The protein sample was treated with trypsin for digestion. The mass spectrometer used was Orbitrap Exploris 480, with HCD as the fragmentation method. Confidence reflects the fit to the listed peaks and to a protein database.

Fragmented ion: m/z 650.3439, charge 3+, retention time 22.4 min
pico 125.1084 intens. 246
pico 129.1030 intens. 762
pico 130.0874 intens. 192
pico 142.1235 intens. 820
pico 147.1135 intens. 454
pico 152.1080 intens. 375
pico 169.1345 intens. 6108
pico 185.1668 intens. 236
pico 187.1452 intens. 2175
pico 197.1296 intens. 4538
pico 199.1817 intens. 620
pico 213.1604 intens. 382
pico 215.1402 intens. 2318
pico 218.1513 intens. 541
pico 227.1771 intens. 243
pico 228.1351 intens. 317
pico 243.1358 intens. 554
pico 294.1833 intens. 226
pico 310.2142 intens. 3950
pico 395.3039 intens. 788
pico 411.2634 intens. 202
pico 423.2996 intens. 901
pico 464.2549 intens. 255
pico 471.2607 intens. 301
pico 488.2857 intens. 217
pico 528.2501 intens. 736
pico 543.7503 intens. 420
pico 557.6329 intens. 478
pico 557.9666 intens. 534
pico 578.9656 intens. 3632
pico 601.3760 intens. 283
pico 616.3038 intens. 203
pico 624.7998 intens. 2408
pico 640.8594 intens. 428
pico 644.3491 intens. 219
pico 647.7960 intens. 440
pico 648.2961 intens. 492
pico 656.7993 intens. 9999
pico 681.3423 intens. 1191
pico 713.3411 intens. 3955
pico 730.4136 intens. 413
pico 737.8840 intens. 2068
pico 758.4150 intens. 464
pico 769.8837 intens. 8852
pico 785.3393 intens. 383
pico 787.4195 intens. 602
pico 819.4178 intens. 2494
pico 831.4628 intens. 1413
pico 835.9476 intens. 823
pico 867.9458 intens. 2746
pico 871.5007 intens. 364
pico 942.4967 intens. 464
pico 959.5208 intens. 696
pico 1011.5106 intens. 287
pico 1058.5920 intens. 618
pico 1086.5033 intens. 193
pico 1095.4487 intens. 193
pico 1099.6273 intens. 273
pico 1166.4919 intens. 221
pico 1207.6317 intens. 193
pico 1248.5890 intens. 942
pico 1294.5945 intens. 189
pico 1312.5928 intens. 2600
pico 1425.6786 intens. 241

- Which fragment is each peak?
  y1-H2O+	129.1030
y1-NH3+	130.0874
y1+	147.1135
int VL-CO	185.1668
a2+	187.1452
b2-H2O+	197.1296
int LL-CO	199.1817
int VL	213.1604
b2+	215.1402
y2+	218.1513
int LL	227.1771
b3-H2O+	294.1833
int PVL	310.2142
b4+	411.2634
int PVLL	423.2996
y4-CH4SO+	464.2549
y4+	528.2501
y9++	543.7503
y15+++	578.9656
y11-CH4SO++	624.7998
y11-H2O++	647.7960
y11-H2O++ M+1	648.2961
y11++	656.7993
y12-CH4SO++	681.3423
y12++	713.3411
y13-CH4SO++	737.8840
y13++	769.8837
y14-CH4SO++	787.4195
y14++	819.4178
y15-CH4SO++	835.9476
y15++	867.9458
y9+	1086.5033
y11-CH4SO+	1248.5890
y11+	1312.5928
y12+	1425.6786

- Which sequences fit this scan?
  LTPVLLPESERADYM(ox)AK [0.99]
Apparently also in the isolation window: EIVQTEINNLK (2+), giving b2+ 243.1358, y4+ 488.2857, y6+ 730.4136, y7+ 831.4628, y8+ 959.5208, y9+ 1058.5920